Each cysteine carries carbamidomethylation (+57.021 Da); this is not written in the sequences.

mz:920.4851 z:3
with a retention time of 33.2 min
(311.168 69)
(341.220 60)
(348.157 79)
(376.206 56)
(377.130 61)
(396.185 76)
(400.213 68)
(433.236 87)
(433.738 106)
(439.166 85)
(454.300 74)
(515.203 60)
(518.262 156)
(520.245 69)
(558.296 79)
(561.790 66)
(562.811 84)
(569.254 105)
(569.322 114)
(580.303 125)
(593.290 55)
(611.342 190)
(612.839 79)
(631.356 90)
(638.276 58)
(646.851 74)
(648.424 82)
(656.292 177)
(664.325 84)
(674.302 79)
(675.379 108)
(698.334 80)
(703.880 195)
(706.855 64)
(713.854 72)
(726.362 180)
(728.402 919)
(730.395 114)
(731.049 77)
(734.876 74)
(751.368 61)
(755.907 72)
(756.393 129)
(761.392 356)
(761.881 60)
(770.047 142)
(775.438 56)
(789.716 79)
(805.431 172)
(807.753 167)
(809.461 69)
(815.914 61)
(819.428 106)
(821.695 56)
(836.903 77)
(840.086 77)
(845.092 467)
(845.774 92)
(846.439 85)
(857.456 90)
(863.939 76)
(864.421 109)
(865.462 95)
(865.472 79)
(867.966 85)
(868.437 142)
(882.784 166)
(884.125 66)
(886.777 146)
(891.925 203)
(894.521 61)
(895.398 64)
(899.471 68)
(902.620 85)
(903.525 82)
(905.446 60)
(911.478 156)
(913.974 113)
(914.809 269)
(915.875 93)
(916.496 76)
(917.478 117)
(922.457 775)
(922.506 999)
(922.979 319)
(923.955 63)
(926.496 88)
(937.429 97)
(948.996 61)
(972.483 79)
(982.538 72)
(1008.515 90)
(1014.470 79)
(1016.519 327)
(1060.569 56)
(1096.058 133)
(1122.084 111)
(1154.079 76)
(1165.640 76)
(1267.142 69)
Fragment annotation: 341.220 -> b3; 433.236 -> y9²⁺; 454.300 -> b4; 518.262 -> y6; 561.790 -> b10-NH3²⁺; 569.322 -> b5; 611.342 -> y13²⁺; 631.356 -> y7; 646.851 -> y14²⁺; 675.379 -> y15²⁺; 703.880 -> y16²⁺; 728.402 -> y8; 761.392 -> y17²⁺; 819.428 -> b16²⁺; 845.092 -> y26³⁺; 865.462 -> y9; 882.784 -> y27³⁺; 905.446 -> y10-NH3; 914.809 -> p-NH3³⁺; 917.478 -> y20²⁺; 926.496 -> b8; 1016.519 -> b20²⁺; 1096.058 -> y23²⁺; 1267.142 -> y26²⁺
Assignment: ILNLDNDKVNVN(deam)GGAVSLGHPLGASGAR
Reliability: 0.95
Mods: deamidation on N12
Chemical formula: C117H195N37O40
Error: -1.0 ppm
Explained intensity: 34%
Backbone bonds with an ion: 16 of 27
From protein: acetyl-CoA C-acetyltransferase (SAMN02927916_2615, A0ABY0LSV9)
Precursor neutral mass: 2758.433 Da

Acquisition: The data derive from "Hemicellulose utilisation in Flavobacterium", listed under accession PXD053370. Sample from Flavobacterium sp. F52. Sample details: strain: DSM2064 (UW101); material: whole cells; medium: minimal A medium with xyloglucan. Peptides were produced with trypsin as the protease. Mass spectrometer used: Orbitrap Fusion.